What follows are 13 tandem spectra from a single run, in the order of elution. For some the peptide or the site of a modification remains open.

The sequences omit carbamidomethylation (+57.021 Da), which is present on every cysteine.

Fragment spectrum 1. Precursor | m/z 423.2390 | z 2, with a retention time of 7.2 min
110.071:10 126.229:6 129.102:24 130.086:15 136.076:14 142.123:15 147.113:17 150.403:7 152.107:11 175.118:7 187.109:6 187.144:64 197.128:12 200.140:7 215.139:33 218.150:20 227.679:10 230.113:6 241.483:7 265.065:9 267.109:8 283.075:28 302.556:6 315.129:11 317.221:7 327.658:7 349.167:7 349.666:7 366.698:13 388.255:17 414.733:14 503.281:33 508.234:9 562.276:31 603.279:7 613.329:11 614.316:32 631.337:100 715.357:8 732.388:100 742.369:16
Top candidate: LTQDAVAK 0.99
Chemical formula: C36H64N10O13 | Share of listed intensity explained: 69% | Protein's organism: Homo sapiens
Matched peaks:
y1-18 129.102
y1-17 130.086
y1 147.113
a2 187.144
b2-18 197.128
y2-18 200.140
b2 215.139
y2 218.150
TQ internal 230.113
QDA internal 315.129
y3 317.221
y7^2 366.698
y4 388.255
y5 503.281
y6-18 613.329
y6-17 614.316
y6 631.337
y7-17 715.357
y7 732.388

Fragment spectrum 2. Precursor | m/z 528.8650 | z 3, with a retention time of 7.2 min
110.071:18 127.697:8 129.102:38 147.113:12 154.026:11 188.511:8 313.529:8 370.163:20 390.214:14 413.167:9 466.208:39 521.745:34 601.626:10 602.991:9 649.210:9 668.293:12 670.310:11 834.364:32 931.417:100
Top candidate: unknown

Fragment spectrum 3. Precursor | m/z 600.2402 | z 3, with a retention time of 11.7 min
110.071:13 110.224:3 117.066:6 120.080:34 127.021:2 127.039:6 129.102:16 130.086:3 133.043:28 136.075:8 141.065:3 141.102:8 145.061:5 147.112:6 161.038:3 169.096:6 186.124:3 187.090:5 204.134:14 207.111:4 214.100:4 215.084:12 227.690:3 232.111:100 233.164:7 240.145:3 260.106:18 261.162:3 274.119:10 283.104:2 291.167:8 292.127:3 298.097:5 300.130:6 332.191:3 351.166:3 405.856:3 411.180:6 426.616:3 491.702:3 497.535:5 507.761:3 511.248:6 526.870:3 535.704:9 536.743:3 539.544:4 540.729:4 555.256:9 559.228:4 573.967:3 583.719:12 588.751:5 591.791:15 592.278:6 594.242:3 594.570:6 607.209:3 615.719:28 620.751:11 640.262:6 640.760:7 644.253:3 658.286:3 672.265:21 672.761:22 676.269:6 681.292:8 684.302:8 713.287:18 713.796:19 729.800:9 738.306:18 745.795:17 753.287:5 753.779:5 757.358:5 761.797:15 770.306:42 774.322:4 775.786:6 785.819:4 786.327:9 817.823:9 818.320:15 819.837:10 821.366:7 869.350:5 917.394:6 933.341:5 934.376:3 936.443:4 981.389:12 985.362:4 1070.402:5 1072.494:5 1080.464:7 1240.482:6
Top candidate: CVNGQCVCHEGFM[+15.9949]GK 0.99
Chemical formula: C71H111N23O24S4 | Share of listed intensity explained: 54% | Protein's organism: Homo sapiens
Matched peaks:
immonium H 110.071
immonium F 120.080
y1-18 129.102
y1-17 130.086
a1 133.043
y1 147.112
y2-18 186.124
y2 204.134
a2 232.111
b2 260.106
CH internal 298.097
NGQ internal 300.130
y3 351.166
y7^2 411.180
y9^2 540.729
y5 555.256
b5 559.228
y10-64^2 588.751
precursor-18^3 594.242
precursor-17^3 594.570
y10^2 620.751
y11-17^2 676.269
y12-64^2 681.292
y6 684.302
y12^2 713.287
y13-64^2 738.306
y7-64 757.358
y13-17^2 761.797
y13^2 770.306
b7 818.320
y14^2 819.837
y7 821.366
y8-64 917.394
y8 981.389
y9 1080.464
y10 1240.482

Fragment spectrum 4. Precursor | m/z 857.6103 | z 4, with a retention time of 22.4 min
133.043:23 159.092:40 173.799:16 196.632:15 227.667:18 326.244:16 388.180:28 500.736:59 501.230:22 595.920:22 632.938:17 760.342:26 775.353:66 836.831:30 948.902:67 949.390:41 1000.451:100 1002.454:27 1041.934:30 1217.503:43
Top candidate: HSPHGCCPDGHTASLGPQWQGCPGAPCQQSR 0.60
Matched peaks:
immonium C(cam) 133.043
immonium W 159.092
y6^2 388.180
y9^2 500.736
b18^3 632.938
y6 775.353
b18^2 948.902
y9 1000.451
b19^2 1041.934
y11 1217.503

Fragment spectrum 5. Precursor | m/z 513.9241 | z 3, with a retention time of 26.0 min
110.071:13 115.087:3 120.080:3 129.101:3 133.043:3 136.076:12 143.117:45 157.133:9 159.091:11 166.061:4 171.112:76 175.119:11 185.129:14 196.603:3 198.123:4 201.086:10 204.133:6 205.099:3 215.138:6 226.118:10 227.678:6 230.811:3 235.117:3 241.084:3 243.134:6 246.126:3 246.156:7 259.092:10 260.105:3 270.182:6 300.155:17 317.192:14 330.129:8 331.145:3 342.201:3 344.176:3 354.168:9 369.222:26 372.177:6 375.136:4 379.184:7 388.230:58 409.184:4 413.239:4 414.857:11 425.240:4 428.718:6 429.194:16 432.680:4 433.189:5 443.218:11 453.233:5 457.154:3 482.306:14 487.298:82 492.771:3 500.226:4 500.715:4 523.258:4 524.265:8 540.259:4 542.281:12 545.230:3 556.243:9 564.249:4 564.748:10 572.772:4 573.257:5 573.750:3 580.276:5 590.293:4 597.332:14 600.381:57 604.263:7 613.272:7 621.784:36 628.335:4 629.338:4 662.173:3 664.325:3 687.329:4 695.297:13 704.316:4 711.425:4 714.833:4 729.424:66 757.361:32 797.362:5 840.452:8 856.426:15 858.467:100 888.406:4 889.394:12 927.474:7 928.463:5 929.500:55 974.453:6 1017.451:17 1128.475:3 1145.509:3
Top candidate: LAIPQQSDFHNNR 0.90
Chemical formula: C66H102N22O21 | Share of listed intensity explained: 14% | Protein's organism: Homo sapiens
Matched peaks:
immonium H 110.071
immonium F 120.080
a2 157.133
y1 175.119
b2 185.129
y10^3 414.857
y8-18^2 500.226
y8-17^2 500.715
y4 540.259
y9-18^2 564.249
y9-17^2 564.748
y9^2 573.257
y10-17^2 613.272
y10^2 621.784
y5 687.329
y7 889.394
y8 1017.451
y9-17 1128.475
y9 1145.509
Probably co-isolated: VAEELVAAAR, charge 2, m/z 514.79; its peaks: b2 171.112, y2 246.156, b3 300.155, y3 317.192, y4 388.230, y5 487.298, b5 542.281, y6 600.381, y7 729.424, y8 858.467, y9 929.500

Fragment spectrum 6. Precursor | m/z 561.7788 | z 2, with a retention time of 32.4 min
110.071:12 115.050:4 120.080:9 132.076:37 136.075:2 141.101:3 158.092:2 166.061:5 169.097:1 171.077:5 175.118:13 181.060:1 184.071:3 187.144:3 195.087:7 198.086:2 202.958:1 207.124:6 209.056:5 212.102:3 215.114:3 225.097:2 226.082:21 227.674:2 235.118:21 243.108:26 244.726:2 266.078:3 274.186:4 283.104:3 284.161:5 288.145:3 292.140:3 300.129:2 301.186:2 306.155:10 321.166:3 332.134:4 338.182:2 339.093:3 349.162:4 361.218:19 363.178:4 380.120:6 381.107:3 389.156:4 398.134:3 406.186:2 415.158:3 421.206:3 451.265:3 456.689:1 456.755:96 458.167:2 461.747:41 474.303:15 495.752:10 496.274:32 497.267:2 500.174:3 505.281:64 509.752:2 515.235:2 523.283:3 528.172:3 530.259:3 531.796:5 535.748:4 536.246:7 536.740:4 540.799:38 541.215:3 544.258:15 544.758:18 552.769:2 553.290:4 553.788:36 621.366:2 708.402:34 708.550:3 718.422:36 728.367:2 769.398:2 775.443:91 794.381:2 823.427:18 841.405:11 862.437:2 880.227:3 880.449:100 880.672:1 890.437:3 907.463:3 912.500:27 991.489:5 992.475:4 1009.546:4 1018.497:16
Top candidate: NQGDFSLSVR 0.99
Chemical formula: C47H75N15O17 | Share of listed intensity explained: 27% | Protein's organism: Homo sapiens
Matched peaks:
immonium F 120.080
y1-17 158.092
y1 175.118
a2 215.114
b2-18 225.097
b2-17 226.082
b2 243.108
y2 274.186
b3-17 283.104
b3 300.129
y3 361.218
b4-17 398.134
b4 415.158
y4 474.303
y9-18^2 495.752
precursor-18^2 552.769
y6 708.402
y7 823.427
y8-18 862.437
y8 880.449
y9-17 991.489

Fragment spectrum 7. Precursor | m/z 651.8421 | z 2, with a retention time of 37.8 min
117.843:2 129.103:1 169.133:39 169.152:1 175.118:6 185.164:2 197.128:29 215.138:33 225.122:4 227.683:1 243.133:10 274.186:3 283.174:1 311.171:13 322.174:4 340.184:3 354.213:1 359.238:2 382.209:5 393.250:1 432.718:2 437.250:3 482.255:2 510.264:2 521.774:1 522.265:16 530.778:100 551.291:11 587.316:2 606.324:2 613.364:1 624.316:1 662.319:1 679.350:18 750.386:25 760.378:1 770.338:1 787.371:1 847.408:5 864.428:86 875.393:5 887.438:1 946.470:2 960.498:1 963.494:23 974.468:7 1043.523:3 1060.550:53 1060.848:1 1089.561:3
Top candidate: ELPVNAQNYVR 0.99
Chemical formula: C57H91N17O18 | Share of listed intensity explained: 93% | Protein's organism: Homo sapiens
Matched peaks:
PV-28 internal 169.133
y1 175.118
PV internal 197.128
a2 215.138
b2-18 225.122
b2 243.133
y2 274.186
PVN internal 311.171
b3-18 322.174
b3 340.184
PVNA internal 382.209
y7^2 432.718
y3 437.250
y8^2 482.255
PVNAQ internal 510.264
y9-17^2 522.265
y9^2 530.778
y4 551.291
y10^2 587.316
b6-18 606.324
y5-17 662.319
y5 679.350
y6 750.386
y7-17 847.408
y7 864.428
y8-17 946.470
y8 963.494
y9-17 1043.523
y9 1060.550

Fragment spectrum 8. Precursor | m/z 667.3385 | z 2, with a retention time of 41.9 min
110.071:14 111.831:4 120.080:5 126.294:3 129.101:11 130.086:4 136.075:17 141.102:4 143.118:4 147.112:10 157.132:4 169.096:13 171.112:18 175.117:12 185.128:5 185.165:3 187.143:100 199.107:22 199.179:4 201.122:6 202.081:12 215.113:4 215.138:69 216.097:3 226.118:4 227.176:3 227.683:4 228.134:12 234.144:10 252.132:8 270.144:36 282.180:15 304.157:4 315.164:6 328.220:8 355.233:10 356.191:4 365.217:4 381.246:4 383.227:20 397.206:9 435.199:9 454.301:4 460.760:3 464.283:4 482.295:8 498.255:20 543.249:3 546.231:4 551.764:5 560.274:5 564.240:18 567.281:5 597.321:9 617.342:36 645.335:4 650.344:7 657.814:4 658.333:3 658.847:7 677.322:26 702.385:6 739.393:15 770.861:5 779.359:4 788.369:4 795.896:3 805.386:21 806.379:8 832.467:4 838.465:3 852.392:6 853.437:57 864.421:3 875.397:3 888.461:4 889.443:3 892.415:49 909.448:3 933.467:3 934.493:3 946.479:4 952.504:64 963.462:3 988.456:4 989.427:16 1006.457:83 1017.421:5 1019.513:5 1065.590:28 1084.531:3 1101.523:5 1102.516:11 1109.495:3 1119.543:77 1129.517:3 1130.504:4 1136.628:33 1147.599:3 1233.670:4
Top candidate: TLLNSQLEMER 0.99
Chemical formula: C55H96N16O20S | Share of listed intensity explained: 46% | Protein's organism: Homo sapiens
Matched peaks:
y1 175.117
a2 187.143
LL-28 internal 199.179
NS internal 202.081
b2 215.138
SQ internal 216.097
LL internal 227.176
LN internal 228.134
y2 304.157
LNS internal 315.164
b3 328.220
y3 435.199
y4-18 546.231
y9-17^2 551.764
y9^2 560.274
y4 564.240
precursor-18^2 658.333
y5 677.322
y6-17 788.369
y6 805.386
y7-17 875.397
y7 892.415
y8-18 988.456
y8-17 989.427
y8 1006.457
y9-18 1101.523
y9-17 1102.516
y9 1119.543

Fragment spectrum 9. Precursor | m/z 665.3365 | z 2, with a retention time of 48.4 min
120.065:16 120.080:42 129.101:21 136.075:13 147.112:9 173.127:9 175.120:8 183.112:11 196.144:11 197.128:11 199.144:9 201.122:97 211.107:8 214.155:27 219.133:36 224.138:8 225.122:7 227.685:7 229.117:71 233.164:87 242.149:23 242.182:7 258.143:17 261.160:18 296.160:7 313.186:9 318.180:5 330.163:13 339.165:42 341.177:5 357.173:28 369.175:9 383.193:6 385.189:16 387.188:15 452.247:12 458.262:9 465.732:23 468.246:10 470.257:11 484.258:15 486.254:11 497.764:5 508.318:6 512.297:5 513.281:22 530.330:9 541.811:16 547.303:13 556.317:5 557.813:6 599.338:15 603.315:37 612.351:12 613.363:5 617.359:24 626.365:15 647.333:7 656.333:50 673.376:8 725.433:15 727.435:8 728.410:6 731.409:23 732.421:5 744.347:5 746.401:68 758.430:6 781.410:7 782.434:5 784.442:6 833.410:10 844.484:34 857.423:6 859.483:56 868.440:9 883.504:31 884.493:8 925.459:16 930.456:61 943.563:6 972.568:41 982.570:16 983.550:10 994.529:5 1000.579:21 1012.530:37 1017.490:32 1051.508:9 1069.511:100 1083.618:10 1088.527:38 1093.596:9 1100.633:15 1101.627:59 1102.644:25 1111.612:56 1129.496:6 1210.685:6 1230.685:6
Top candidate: QLASPCGAWALR 0.99
Chemical formula: C58H92N18O16S | Share of listed intensity explained: 16% | Protein's organism: Homo sapiens
Matched peaks:
y1 175.120
a2 214.155
b2-18 224.138
b2-17 225.122
b2 242.149
b3-17 296.160
b3 313.186
b4-17 383.193
y8^2 465.732
precursor-18^2 656.333
y6 673.376
y7 833.410
y8 930.456
y9 1017.490
y10 1088.527

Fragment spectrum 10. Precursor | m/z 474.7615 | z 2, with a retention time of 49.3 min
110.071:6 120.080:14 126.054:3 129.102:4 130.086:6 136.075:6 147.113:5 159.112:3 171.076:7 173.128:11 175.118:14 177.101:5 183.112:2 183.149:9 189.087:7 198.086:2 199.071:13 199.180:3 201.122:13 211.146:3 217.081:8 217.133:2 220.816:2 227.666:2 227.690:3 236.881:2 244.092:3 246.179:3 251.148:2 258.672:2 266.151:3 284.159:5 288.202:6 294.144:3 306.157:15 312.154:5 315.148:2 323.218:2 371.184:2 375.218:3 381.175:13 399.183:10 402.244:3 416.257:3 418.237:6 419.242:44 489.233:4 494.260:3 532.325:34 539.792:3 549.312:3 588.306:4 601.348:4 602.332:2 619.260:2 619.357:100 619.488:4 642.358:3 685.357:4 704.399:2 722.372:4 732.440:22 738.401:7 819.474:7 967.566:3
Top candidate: ESISLLMR 0.99
Chemical formula: C40H73N11O13S | Share of listed intensity explained: 61% | Protein's organism: Homo sapiens
Matched peaks:
SI-28 internal 173.128
y1 175.118
SI-18 internal 183.112
a2 189.087
b2-18 199.071
SI internal 201.122
b2 217.081
y2 306.157
b3-18 312.154
b4-18 399.183
y3 419.242
y4 532.325
y5-18 601.348
y5-17 602.332
y5 619.357
y6 732.440
y7 819.474

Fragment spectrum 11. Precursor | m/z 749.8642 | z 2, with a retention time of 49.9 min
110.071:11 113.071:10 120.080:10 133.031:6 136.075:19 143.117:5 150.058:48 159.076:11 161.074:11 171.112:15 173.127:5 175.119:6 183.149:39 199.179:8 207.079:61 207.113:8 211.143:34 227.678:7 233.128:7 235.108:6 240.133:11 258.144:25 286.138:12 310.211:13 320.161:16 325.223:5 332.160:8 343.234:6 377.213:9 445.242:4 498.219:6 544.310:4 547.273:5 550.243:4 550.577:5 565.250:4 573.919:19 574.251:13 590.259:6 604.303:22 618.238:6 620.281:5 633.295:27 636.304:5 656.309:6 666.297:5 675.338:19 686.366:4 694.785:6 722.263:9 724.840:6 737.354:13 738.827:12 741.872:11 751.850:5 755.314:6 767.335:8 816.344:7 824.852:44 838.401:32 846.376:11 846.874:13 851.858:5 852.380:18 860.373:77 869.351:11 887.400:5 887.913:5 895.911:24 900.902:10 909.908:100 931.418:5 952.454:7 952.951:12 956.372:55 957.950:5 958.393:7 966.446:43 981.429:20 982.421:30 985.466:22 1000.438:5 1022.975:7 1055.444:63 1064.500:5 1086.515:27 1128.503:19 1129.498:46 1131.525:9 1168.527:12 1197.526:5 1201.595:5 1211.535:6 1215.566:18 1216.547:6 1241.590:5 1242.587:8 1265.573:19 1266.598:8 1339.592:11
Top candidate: LGSLFEDTCVTTR 0.90
Chemical formula: C63H103N17O23S | Share of listed intensity explained: 11% | Protein's organism: Homo sapiens
Matched peaks:
immonium F 120.080
a2 143.117
b2 171.112
y1 175.119
b3-18 240.133
b3 258.144
y3 377.213
y5 636.304
y11-17^2 656.309
y6 737.354
y7 852.380
y8 981.429
y9 1128.503
y10 1241.590

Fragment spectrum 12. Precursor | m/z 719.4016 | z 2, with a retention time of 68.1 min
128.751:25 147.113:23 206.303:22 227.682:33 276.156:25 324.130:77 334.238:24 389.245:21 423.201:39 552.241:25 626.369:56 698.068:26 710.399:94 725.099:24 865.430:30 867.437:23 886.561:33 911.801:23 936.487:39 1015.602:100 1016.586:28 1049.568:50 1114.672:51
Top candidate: EGHVETVLALLEK 0.95
Chemical formula: C64H108N16O21 | Share of listed intensity explained: 71% | Protein's organism: Homo sapiens
Matched peaks:
y1 147.113
y2 276.156
b3 324.130
y3 389.245
b4 423.201
b5 552.241
y11^2 626.369
precursor-18^2 710.399
y8 886.561
b9 936.487
y9 1015.602
b10 1049.568
y10 1114.672

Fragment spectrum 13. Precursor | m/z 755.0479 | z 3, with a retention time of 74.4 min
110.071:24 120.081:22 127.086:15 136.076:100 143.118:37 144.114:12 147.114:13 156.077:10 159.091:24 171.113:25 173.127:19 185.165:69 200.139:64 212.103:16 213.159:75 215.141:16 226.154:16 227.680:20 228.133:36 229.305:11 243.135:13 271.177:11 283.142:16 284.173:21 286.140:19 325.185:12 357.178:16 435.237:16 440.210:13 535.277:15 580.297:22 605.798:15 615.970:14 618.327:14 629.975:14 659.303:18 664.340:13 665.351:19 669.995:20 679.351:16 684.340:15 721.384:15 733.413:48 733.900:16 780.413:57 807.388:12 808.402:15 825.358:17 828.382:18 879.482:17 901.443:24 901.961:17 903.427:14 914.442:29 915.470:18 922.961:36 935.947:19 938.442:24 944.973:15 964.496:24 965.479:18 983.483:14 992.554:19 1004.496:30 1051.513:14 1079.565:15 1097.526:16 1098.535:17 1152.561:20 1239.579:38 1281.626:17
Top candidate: no reliable match

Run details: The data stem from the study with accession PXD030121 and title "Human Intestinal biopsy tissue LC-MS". The sample was sourced from Homo sapiens. The sample: material: colon biopsy tissue; clinical group: severe ulcerative colitis; treatment: none (no infliximab history). Protease: trypsin. Fragmentation: HCD; instrument: Orbitrap Exploris 480.